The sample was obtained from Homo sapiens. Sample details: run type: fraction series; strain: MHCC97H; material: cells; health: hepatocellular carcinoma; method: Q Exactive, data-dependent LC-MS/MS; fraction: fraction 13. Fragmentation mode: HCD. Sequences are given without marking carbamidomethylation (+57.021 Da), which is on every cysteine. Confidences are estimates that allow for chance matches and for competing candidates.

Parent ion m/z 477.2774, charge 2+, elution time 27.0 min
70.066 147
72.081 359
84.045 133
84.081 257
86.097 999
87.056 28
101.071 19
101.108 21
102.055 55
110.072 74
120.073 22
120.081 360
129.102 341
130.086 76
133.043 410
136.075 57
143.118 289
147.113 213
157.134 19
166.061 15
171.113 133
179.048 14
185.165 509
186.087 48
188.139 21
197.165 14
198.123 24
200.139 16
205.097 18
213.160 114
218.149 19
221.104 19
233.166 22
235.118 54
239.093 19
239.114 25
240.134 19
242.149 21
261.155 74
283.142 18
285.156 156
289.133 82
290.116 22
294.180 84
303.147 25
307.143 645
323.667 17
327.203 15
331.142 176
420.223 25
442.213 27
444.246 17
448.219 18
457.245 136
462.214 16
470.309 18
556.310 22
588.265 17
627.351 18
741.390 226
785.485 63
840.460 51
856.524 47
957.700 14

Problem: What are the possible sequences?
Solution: LVNAVYFK
Reliability: 99%

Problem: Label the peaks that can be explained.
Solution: 147.113 y1; 294.180 y2; 457.245 y3; 556.310 y4; 627.351 y5; 741.390 y6; 840.460 y7; 213.160 b2; 327.203 b3; 129.102 y1-18; 130.086 y1-17; 185.165 a2; 143.118 int AV-28; 171.113 int AV; 186.087 int NA; 285.156 int VNA; 448.219 int NAVY; 72.081 imm. V; 84.081 imm. K-17; 86.097 imm. L/I; 87.056 imm. N; 101.108 imm. K; 120.081 imm. F; 136.075 imm. Y

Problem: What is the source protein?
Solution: Serpin B7 (SERPINB7, O75635), residues 171 to 178; it is shared, with other genes numbering 3.